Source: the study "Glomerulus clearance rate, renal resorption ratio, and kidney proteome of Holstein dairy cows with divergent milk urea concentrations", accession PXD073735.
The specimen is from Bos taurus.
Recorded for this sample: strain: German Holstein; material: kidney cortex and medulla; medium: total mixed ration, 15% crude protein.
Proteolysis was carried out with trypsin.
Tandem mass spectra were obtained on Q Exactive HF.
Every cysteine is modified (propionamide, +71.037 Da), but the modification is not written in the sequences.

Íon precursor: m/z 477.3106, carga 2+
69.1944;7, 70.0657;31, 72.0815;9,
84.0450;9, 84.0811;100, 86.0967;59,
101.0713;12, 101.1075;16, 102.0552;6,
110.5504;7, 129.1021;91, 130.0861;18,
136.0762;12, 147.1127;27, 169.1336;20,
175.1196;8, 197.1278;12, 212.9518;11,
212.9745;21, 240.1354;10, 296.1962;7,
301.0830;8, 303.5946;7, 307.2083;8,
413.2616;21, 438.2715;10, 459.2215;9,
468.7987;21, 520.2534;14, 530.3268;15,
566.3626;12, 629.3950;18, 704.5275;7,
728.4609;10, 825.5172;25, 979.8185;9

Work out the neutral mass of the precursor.
952.607 Da, obtained as 2 × (m/z − 1.00728).

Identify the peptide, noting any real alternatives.
KPVVAAIQK - 99%

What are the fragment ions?
84.0811 is Imm-K-NH3, 129.1021 is y1-H2O, 86.0967 is Imm-L/I, 70.0657 is Imm-P, 147.1127 is y1, 825.5172 is y8, 468.7987 is prec-NH3²⁺, 413.2616 is y8²⁺, 169.1336 is int(PV-CO), 629.3950 is y6, 130.0861 is y1-NH3, 101.1075 is a1, 530.3268 is y5, 566.3626 is b6, 101.0713 is Imm-Q, 197.1278 is int(PV), 728.4609 is y7, 438.2715 is int(PVVAA), 84.0450 is Imm-Q-NH3, 72.0815 is Imm-V, 307.2083 is b3-H2O, 296.1962 is int(PVV)

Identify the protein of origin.
Peroxisomal bifunctional enzyme (EHHADH, A0AAA9SND8), residues 88 to 96.

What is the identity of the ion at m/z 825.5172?
Ion: y8. m/z: 825.5172. Corresponds to the last 8 residues (PVVAAIQK), charge 1+.

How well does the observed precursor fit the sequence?
The calculated value is m/z 477.3108, and the resulting error is -0.3 ppm.